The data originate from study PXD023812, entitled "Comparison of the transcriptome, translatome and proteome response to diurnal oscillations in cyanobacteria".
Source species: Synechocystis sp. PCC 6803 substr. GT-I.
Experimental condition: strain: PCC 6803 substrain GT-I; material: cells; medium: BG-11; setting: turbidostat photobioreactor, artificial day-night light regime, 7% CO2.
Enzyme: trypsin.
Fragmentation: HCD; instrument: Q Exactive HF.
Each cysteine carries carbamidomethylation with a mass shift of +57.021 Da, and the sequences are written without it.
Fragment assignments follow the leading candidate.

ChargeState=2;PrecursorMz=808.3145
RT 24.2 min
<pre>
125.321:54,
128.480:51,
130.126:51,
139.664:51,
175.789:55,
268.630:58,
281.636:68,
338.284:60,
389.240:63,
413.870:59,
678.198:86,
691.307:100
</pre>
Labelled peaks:
y6+: 691.307
Candidates, best first: {"EAGCSM(ox)CLAM(ox)NPDK": 0.60}